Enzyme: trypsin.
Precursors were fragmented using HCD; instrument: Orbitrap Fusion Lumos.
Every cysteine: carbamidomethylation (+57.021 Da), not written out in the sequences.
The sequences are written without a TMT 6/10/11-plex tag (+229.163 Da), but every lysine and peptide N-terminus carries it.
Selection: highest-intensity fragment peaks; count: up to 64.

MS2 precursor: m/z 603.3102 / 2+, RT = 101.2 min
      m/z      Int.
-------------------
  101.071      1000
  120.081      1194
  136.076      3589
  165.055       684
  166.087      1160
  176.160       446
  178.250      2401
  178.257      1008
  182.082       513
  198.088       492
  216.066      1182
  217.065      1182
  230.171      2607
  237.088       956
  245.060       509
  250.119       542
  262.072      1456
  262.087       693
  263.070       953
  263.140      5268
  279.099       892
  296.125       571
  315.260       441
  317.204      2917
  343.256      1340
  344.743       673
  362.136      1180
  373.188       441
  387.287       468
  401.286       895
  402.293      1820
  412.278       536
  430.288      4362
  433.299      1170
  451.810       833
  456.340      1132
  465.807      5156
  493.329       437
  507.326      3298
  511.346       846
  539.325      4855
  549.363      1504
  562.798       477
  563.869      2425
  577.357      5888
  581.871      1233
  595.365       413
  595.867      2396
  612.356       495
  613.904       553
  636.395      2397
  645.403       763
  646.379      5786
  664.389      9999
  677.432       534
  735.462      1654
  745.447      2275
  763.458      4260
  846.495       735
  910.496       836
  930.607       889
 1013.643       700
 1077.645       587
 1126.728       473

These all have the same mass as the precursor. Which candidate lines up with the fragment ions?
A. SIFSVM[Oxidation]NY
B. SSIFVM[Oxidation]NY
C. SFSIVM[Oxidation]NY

A.

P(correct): 99%
Assigned peaks:
120.081  immonium F
136.076  immonium Y
182.082  y1+
230.171  tag ion
262.087  internal-M[Oxidation]N
279.099  y2-NH3+
296.125  y2+
317.204  b1+
402.293  a2+
412.278  b2-H2O+
430.288  b2+
549.363  a3+
577.357  b3+
636.395  a4+
646.379  b4-H2O+
664.389  b4+
735.462  a5+
745.447  b5-H2O+
763.458  b5+
846.495  b6-CH4SO+
910.496  b6+